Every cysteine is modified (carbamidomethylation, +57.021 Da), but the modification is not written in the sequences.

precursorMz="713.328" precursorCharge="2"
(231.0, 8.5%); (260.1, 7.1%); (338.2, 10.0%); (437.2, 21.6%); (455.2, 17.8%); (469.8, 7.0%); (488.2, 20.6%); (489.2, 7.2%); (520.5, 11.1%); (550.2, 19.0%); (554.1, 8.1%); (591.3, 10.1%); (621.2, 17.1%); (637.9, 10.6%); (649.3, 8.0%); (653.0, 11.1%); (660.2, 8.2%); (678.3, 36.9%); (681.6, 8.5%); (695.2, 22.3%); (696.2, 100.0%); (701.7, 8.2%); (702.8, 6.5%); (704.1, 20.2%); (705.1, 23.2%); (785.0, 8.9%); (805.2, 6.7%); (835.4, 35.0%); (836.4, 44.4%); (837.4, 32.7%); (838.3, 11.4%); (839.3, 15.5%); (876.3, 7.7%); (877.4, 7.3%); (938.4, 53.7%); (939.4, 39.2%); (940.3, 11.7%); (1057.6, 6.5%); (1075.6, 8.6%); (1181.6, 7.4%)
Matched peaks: {"338.2": "y2", "550.2": "y4", "621.2": "y5", "938.4": "y8", "469.8": "y8^2", "1181.6": "y10", "591.3": "y10^2", "488.2": "b4", "805.2": "b7", "876.3": "b8", "704.1": "parent-H2O^2", "705.1": "parent-NH3^2", "489.2": "b4 iso1", "939.4": "y8 iso1"}
Peptide: IMNEPGYAPDYR
Conf.: 90%
PTMs: none | Calculated mass: 1424.6395 Da | Share of listed intensity explained: 34% | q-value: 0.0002 | Source protein: Enhancer of polycomb-like protein (CHLRE_03g196400v5, A0A2K3DYQ1) | Location: 149-160 | Measured neutral mass: 1424.641 Da

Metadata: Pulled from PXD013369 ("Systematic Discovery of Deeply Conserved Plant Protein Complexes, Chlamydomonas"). The sample material stems from Chlamydomonas reinhardtii. The proteins underwent trypsin digestion. Fragment m/z values are accurate only to about 0.5.